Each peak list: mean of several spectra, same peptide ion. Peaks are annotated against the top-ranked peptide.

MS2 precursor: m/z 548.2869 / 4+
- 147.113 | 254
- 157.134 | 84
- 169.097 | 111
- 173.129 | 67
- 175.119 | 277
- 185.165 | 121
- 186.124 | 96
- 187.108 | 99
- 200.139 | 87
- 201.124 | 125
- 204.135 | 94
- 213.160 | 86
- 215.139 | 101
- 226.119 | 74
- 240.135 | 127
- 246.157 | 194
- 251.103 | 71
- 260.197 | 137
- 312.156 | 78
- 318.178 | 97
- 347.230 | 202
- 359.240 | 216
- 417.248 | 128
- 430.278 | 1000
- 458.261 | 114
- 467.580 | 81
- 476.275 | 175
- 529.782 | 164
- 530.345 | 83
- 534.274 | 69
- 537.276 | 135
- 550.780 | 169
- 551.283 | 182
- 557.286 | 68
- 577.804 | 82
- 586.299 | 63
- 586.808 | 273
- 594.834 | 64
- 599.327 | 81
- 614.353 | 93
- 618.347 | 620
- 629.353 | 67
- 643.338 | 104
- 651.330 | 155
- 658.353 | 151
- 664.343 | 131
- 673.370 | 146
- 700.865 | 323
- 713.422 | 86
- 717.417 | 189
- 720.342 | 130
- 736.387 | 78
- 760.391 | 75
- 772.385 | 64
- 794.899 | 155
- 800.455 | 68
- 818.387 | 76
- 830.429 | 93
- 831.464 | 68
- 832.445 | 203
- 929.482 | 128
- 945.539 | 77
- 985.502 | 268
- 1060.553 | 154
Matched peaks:
y1 +K 147.113
y2 +L 260.197
y3 +S 347.230
y4 +E 476.275
y6 +AA 618.347
y7 +V 717.417
y8 +D 832.445
y9 +I 945.539
y10 +D 1060.553
y11^2+ +K 594.834
b6 614.353
y4-H2O 458.261
b10-NH3^2+ 557.286
Best match: VCALARC(cam)VEKDIDVAAESLK
Probability: 99%
Formula: C92H160N26O31S2 | Calculated monoisotopic mass: 2189.1184 Da | Bonds covered: 11 of 19 | Source protein: 2-isopropylmalate synthase (leuA, P09151) | Position in protein: 70-89

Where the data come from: Sampled organism(s): Escherichia coli. Fragment ions were generated by HCD.